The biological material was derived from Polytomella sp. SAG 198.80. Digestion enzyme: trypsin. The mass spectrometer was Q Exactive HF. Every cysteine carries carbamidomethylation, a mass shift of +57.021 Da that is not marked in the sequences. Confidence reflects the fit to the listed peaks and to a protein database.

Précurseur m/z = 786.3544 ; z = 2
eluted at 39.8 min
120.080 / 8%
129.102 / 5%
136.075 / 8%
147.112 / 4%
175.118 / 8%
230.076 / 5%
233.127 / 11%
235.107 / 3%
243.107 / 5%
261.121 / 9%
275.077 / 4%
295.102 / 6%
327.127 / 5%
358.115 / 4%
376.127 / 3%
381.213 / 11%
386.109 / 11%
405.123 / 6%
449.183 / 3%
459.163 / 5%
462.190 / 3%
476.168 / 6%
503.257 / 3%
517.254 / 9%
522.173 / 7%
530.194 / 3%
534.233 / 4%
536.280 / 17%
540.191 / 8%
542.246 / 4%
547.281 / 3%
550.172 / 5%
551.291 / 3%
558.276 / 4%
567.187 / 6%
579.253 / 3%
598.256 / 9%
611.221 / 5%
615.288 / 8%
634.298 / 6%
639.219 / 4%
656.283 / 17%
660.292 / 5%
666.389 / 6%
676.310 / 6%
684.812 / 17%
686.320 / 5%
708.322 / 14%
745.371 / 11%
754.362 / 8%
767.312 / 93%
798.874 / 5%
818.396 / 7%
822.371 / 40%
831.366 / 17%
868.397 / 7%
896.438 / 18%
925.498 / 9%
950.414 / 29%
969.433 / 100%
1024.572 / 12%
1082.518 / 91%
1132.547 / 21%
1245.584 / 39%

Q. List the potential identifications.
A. DNPYLFNGDFVDR
Posterior probability: 99%

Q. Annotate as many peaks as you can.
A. 120.080 [immonium F] | 136.075 [immonium Y] | 175.118 [y1+] | 230.076 [b2+] | 233.127 [int. PY-CO] | 261.121 [int. PY] | 327.127 [b3+] | 536.280 [y4+] | 708.322 [y6+] | 822.371 [y7+] | 969.433 [y8+] | 1082.518 [y9+] | 1245.584 [y10+]

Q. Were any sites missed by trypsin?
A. No, none.

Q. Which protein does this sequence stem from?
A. protein-serine/threonine phosphatase (PPAR00522_LOCUS8211, A0A7S0V1I2, Polytomella parva), residues 302 to 314.

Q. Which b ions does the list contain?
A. b2 and b3.